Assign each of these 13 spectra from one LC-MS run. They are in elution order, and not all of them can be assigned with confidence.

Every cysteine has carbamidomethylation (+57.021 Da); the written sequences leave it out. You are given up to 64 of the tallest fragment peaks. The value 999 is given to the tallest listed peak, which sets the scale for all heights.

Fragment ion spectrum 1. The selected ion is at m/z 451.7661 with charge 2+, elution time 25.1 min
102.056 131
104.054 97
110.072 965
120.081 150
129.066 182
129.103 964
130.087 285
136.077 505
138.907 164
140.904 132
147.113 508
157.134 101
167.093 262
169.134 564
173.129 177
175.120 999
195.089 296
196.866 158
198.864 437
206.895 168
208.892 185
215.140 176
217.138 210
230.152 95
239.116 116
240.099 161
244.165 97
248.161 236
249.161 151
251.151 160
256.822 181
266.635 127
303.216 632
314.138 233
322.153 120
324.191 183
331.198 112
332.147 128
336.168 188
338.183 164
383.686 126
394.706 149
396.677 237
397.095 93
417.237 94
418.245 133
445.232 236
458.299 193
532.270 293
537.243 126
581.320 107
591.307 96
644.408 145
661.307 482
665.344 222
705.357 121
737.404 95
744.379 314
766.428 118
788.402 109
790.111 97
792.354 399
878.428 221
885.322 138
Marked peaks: 147.113 [y1+ +K] | 248.161 [y2+ +T] | 458.299 [y4+ +PL] | 195.089 [b2+ +HG] | 332.147 [b3+ +H] | 445.232 [b4+ +L] | 129.103 [y1-H2O+] | 130.087 [y1-NH3+] | 230.152 [y2-H2O+] | 314.138 [b3-H2O+] | 167.093 [a2+] | 417.237 [a4+] | 110.072 [imm H]
Peptide call: HGHLPLTK
Match probability: 0.75
Neutral mass: 901.518 Da

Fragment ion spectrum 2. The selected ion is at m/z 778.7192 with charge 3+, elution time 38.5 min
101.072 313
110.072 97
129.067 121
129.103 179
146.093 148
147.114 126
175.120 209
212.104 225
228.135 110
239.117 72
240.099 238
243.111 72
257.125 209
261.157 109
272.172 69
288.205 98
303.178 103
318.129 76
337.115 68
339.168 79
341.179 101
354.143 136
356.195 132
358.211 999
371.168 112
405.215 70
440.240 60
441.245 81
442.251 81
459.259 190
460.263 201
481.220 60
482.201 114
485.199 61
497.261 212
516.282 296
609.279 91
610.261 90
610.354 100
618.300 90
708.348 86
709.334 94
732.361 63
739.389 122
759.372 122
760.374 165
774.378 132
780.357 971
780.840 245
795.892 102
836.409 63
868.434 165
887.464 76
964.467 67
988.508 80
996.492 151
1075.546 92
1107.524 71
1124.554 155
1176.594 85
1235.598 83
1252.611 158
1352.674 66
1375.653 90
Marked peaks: none
Peptide call: no confident match
Neutral mass: 2333.136 Da

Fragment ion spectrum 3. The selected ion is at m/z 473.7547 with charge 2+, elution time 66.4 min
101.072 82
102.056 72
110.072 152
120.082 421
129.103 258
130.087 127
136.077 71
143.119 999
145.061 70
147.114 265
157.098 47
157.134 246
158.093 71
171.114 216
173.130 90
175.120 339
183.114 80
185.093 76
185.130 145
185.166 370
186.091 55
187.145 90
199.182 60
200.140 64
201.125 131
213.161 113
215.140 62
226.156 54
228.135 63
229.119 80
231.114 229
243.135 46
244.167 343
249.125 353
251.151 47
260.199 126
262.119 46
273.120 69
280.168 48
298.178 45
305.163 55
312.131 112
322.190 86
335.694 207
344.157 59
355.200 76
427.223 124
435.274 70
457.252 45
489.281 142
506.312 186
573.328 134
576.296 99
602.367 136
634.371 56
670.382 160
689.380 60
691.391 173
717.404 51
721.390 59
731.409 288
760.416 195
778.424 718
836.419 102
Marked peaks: none
Peptide call: unknown
Neutral mass: 945.495 Da

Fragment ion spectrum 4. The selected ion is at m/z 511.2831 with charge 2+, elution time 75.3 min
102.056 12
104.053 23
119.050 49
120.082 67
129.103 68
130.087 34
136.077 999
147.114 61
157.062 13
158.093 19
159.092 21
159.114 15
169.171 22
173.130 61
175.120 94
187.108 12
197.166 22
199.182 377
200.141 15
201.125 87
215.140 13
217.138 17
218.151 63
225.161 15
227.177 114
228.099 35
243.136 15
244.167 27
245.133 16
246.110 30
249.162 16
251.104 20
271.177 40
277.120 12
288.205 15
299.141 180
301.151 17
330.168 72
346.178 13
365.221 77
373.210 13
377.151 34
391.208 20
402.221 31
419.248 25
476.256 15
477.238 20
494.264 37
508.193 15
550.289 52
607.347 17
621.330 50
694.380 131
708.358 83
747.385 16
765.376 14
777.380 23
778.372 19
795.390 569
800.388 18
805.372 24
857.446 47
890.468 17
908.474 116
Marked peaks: none
Peptide call: no confident match
Neutral mass: 1020.552 Da
Seems to contain ions of: YYSLEFAK, charge 2, m/z 510.76; its peaks: 147.114 [y1+] | 218.151 [y2+] | 365.221 [y3+] | 494.264 [y4+] | 607.347 [y5+] | 694.380 [y6+] | 857.446 [y7+]

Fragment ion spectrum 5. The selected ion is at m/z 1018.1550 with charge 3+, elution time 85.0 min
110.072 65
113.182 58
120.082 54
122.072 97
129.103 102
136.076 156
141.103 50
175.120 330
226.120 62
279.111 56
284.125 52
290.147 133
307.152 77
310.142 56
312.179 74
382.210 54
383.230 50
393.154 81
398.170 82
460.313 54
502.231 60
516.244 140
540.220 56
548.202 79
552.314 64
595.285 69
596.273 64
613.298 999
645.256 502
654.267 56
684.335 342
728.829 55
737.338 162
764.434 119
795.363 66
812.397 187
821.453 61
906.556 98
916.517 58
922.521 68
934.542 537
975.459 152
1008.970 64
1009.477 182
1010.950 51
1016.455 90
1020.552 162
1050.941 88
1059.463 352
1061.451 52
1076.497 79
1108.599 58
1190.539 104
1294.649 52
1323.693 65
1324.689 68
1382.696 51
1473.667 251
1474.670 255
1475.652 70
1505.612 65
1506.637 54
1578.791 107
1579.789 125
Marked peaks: none
Peptide call: not identified
Neutral mass: 3051.443 Da

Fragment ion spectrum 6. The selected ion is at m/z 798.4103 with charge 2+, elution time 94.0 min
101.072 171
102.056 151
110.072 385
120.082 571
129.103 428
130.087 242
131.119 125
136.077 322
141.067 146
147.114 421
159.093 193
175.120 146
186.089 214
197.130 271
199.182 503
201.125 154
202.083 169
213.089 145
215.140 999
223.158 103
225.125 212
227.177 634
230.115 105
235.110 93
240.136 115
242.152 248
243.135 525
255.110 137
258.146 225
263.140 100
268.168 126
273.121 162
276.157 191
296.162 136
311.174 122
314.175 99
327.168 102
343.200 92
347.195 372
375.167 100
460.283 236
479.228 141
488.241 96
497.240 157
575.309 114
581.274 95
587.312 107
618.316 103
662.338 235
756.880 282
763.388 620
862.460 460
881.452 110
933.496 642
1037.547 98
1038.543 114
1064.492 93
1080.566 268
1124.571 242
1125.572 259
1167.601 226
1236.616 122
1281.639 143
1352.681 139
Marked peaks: none
Peptide call: no peptide assigned
Neutral mass: 1594.806 Da

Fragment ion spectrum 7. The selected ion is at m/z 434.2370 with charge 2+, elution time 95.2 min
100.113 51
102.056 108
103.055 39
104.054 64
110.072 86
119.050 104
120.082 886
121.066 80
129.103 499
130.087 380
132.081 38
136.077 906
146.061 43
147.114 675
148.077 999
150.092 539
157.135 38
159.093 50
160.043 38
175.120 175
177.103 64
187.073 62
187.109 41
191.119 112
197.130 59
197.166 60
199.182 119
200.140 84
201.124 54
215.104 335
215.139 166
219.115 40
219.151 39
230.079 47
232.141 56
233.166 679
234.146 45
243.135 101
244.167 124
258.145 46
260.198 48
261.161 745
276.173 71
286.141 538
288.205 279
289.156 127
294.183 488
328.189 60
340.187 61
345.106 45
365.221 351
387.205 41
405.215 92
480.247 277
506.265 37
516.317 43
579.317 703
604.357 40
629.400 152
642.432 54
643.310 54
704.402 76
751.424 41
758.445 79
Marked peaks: none
Peptide call: no reliable match
Neutral mass: 866.459 Da

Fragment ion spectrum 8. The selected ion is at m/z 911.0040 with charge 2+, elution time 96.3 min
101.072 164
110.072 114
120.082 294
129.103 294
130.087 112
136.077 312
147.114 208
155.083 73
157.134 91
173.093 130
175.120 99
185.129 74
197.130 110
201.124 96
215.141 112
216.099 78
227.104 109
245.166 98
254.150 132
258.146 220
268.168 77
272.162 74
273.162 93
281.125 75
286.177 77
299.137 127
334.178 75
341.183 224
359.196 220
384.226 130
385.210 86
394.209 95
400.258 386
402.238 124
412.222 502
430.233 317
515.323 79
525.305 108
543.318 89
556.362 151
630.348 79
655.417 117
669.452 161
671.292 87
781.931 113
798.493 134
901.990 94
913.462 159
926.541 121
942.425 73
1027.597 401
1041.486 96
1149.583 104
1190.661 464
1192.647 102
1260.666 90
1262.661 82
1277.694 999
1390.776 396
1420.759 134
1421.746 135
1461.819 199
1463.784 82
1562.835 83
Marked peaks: 147.114 [y1+ +K] | 216.099 [b2+ +QS] | 430.233 [b4+ +TI] | 543.318 [b5+ +I] | 129.103 [y1-H2O+] | 130.087 [y1-NH3+] | 1260.666 [y10-H2O+] | 299.137 [b3-H2O+] | 412.222 [b4-H2O+] | 525.305 [b5-H2O+] | 101.072 [a1+] | 402.238 [a4+] | 901.990 [prec-H2O++] | 110.072 [imm H] | 136.077 [imm Y]
Peptide call: QSTIIKM(ox)SHYDKLLK
Match probability: 0.40
Neutral mass: 1819.993 Da

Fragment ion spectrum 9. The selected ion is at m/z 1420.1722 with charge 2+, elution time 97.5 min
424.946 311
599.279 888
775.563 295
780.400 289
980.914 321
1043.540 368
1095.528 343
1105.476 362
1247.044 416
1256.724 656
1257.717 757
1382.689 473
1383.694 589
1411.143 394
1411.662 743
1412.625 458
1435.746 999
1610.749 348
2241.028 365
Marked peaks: none
Peptide call: none found
Neutral mass: 2838.330 Da

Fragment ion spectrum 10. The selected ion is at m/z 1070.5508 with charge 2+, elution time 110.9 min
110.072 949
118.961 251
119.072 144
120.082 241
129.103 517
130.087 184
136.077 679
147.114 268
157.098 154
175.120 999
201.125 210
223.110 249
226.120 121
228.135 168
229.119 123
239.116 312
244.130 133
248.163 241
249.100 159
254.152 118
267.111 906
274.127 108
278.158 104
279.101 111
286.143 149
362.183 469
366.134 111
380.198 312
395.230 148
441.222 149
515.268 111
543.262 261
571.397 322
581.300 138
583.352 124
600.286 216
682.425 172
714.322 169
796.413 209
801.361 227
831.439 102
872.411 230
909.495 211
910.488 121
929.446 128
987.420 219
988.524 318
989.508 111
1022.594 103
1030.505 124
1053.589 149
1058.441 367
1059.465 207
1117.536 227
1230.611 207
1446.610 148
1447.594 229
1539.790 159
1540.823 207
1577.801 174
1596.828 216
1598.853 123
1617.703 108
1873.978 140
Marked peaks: none
Peptide call: none found
Neutral mass: 2139.087 Da

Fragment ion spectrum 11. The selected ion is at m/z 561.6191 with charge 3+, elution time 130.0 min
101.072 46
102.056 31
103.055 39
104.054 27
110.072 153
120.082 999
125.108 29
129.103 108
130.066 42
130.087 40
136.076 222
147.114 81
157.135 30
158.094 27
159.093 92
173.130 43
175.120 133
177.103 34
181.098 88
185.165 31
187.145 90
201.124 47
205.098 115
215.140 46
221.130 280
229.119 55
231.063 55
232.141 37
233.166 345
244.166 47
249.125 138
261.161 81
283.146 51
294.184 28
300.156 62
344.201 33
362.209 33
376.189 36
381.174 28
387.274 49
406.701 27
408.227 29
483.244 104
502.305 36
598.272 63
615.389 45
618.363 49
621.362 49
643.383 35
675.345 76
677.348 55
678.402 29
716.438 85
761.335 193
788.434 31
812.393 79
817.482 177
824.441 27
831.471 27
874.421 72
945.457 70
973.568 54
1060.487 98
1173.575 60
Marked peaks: none
Peptide call: no confident match
Neutral mass: 1681.835 Da

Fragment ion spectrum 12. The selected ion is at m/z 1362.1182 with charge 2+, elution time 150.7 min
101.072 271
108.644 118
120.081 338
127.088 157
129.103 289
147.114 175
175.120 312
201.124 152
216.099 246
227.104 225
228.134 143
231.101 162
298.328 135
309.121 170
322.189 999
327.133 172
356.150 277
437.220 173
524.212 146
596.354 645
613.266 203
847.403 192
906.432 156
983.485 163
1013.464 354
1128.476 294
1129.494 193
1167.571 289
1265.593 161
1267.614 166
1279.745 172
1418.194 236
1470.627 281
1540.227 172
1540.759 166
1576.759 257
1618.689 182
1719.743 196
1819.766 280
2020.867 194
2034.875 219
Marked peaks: none
Peptide call: no peptide assigned
Neutral mass: 2722.222 Da

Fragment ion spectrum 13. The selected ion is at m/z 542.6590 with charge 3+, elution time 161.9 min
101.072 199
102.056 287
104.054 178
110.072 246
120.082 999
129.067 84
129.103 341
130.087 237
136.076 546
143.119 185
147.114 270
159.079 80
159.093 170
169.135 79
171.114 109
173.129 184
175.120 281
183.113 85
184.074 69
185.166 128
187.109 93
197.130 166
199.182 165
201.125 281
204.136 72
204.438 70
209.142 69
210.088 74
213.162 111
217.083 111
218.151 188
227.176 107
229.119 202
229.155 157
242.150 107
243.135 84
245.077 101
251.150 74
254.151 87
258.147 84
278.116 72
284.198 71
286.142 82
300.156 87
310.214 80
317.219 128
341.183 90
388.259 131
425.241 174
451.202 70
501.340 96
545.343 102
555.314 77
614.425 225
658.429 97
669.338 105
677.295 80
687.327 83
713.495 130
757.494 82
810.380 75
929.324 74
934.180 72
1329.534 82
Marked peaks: none
Peptide call: unknown
Neutral mass: 1624.955 Da

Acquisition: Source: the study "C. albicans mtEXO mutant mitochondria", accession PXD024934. Organism(s): Candida albicans. The sample: material: isolated mitochondria; extract: FASP trypsin digest. Proteolysis was carried out with trypsin. The peptide ions were fragmented by HCD; the mass spectrometer was LTQ Orbitrap Elite.